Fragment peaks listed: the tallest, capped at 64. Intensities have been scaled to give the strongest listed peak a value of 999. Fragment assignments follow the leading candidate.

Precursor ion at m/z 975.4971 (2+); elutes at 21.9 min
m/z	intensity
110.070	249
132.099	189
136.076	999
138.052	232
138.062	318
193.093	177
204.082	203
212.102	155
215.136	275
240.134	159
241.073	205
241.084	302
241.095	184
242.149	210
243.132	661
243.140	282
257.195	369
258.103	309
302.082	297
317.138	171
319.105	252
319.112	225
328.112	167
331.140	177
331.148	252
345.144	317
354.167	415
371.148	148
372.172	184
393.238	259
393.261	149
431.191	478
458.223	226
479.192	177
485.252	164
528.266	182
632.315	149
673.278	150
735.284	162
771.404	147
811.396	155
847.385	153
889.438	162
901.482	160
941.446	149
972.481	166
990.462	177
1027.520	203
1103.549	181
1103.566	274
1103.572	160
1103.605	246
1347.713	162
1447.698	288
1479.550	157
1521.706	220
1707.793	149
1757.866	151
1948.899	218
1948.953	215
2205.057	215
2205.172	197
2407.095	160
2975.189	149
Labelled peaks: 132.099 = y1; 632.315 = y5; 847.385 = y7; 331.140 = b3; 990.462 = b9; 1103.549 = b10; 1447.698 = b13; 243.132 = y2-H2O; 372.172 = y3-H2O; 485.252 = y4-H2O; 528.266 = b5-H2O; 972.481 = b9-H2O
Proposed sequence: MAQKSQSTQISQELEEL [0.90]
PTMs: none | Calculated monoisotopic mass: 1948.9412 Da | Share of listed intensity explained: 18% | Cleavages seen: 6 of 16 | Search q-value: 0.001 | Protein match: Low affinity immunoglobulin epsilon Fc receptor (FCER2, P06734) | Order taken from the database: M1-Q3, K4-Q9, S11-Q12, L14-E16

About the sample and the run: The sample under study is from Homo sapiens. Sample conditions: run type: fraction series; strain: IHW09060; material: HLA-homozygous B lymphoblastoid cells; medium: RPMI with 15% fetal bovine serum and sodium pyruvate; extract: HLA-DQ-bound peptides (SPVL3 antibody affinity eluate); fraction: RP-HPLC fraction 23. Sample preparation did not include digestion with a protease. The instrument was TripleTOF 5600.